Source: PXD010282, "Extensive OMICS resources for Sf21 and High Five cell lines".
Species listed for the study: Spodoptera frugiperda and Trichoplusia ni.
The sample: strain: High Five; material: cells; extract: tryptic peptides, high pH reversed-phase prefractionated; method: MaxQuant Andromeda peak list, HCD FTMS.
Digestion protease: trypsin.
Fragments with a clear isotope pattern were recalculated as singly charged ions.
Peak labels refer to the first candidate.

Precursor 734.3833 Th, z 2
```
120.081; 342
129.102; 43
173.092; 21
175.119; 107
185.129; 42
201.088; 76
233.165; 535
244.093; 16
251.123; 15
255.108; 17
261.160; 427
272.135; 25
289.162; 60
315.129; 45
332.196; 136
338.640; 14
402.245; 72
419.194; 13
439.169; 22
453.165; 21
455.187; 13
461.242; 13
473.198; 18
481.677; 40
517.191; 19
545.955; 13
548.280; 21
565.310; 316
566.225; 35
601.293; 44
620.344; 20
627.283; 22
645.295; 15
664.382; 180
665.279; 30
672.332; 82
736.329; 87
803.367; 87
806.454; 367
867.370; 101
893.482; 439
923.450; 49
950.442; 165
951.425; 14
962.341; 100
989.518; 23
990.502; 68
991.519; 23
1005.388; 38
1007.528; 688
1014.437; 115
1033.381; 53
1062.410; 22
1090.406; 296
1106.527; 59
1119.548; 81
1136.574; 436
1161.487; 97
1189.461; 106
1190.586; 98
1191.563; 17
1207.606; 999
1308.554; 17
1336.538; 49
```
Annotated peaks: [(120.08, "imm(F)"), (173.09, "int(AE-CO)"), (175.12, "y1+"), (185.13, "int(LA)"), (201.09, "int(AE)"), (233.17, "a2+"), (244.09, "int(EN)"), (261.16, "b2+"), (272.14, "y2-NH3+"), (289.16, "y2+"), (315.13, "int(AEN)"), (332.20, "b3+"), (402.25, "y3+"), (461.24, "b4+"), (548.28, "y4-NH3+"), (565.31, "y4+"), (645.30, "b6-NH3+"), (664.38, "y5+"), (806.45, "y7+"), (893.48, "y8+"), (989.52, "y9-H2O+"), (990.50, "y9-NH3+"), (1007.53, "y9+"), (1119.55, "y10-NH3+"), (1136.57, "y10+"), (1190.59, "y11-NH3+"), (1207.61, "y11+")]
Peptide call: FLAENSAAVYINR, 99%
Backbone bonds with an ion: 10 of 12; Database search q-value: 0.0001; Measured neutral mass: 1466.752 Da; Order not fixed by the main ion series: F1-L2